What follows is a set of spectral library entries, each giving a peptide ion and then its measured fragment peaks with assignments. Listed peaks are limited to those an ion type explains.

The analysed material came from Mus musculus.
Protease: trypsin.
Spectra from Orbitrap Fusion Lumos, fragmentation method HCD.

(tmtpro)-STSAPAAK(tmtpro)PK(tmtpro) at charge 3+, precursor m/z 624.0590
m/z 305.215 intensity 24 id cleaved tag
m/z 392.247 intensity 17 id b1
m/z 451.321 intensity 16 id y1
m/z 493.296 intensity 7 id b2
m/z 548.374 intensity 100 id y2
m/z 580.327 intensity 20 id b3
m/z 610.406 intensity 21 id y6++
m/z 645.923 intensity 6 id y7++
m/z 651.365 intensity 40 id b4
m/z 661.901 intensity 29 id b8++
m/z 672.438 intensity 15 id int. PAAK(tmtpro)
m/z 819.456 intensity 12 id b6
m/z 890.489 intensity 10 id b7
m/z 1219.804 intensity 14 id y6
Match probability: 0.99

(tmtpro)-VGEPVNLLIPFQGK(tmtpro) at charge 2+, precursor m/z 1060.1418
m/z 305.215 intensity 27 id cleaved tag
m/z 311.171 intensity 18 id int. PVN
m/z 376.288 intensity 17 id a1
m/z 404.283 intensity 44 id b1
m/z 424.256 intensity 14 id int. PVNL
m/z 451.320 intensity 30 id y1
m/z 461.305 intensity 17 id b2
m/z 508.341 intensity 32 id y2
m/z 537.340 intensity 7 id int. PVNLL
m/z 562.352 intensity 18 id a3
m/z 590.348 intensity 68 id b3
m/z 619.375 intensity 7 id y3-NH3
m/z 636.402 intensity 16 id y3
m/z 758.474 intensity 6 id a5
m/z 786.468 intensity 17 id b5
m/z 880.522 intensity 100 id y5
m/z 900.511 intensity 29 id b6
m/z 993.606 intensity 13 id y6
m/z 1013.597 intensity 29 id b7
m/z 1126.681 intensity 30 id b8
m/z 1239.770 intensity 9 id b9
Match probability: 0.99

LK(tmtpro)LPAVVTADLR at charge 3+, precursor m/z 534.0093
m/z 141.102 intensity 17 id int. PA-CO
m/z 169.097 intensity 38 id int. PA
m/z 175.119 intensity 20 id y1
m/z 268.166 intensity 20 id int. PAV
m/z 288.203 intensity 100 id y2
m/z 305.215 intensity 17 id cleaved tag
m/z 321.237 intensity 23 id b3-H2O++
m/z 330.242 intensity 14 id b3++
m/z 414.288 intensity 10 id b5++
m/z 463.821 intensity 7 id b6++
m/z 474.268 intensity 9 id y4
m/z 546.394 intensity 46 id b2
m/z 575.315 intensity 42 id y5
m/z 631.483 intensity 9 id a3
m/z 641.468 intensity 10 id b3-H2O
m/z 659.478 intensity 21 id b3
m/z 674.384 intensity 54 id y6
m/z 773.452 intensity 40 id y7
m/z 844.490 intensity 30 id y8
m/z 941.542 intensity 43 id y9
Match probability: 0.99